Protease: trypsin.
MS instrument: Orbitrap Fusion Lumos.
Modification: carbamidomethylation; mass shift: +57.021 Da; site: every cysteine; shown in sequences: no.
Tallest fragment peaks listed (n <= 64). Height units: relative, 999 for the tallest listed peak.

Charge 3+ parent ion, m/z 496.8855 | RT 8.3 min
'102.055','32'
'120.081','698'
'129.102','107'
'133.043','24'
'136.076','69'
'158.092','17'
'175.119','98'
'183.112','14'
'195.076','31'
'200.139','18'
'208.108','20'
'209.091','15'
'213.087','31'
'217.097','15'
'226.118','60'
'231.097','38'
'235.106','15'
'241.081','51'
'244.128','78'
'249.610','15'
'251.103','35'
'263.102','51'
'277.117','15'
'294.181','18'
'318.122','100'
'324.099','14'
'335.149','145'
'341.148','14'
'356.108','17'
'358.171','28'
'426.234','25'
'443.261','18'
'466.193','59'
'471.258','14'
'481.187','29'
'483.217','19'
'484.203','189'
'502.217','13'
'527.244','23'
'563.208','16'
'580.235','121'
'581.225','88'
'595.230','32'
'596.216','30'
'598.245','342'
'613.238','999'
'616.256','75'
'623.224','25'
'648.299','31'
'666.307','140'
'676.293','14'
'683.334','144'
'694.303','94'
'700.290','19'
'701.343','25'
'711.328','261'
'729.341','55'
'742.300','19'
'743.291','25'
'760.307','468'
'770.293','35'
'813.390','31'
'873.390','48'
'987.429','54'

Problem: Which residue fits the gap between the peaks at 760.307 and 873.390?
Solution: A gap of 113.083 fits leucine or isoleucine (L/I), residue mass 113.084.

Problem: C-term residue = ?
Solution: R, arginine.

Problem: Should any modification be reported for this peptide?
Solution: No modification to report.

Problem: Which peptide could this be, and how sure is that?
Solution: EEDKNIFDYCR
Match confidence: 99%

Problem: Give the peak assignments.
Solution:
  102.055 a1
  120.081 immonium F
  133.043 immonium C(cam)
  136.076 immonium Y
  158.092 y1-NH3
  175.119 y1
  231.097 a2
  235.106 int(FD-CO)
  241.081 b2-H2O
  244.128 int(DK)
  249.610 y3²⁺
  263.102 int(FD)
  318.122 y2-NH3
  324.099 int(YC)
  335.149 y2
  356.108 b3-H2O
  358.171 int(DKN)
  471.258 int(DKNI)
  481.187 y3-NH3
  484.203 b4-H2O
  502.217 b4
  595.230 y4-H2O
  596.216 y4-NH3
  598.245 b5-H2O
  613.238 y4
  616.256 b5
  701.343 a6
  711.328 b6-H2O
  729.341 b6
  742.300 y5-H2O
  760.307 y5
  873.390 y6
  987.429 y7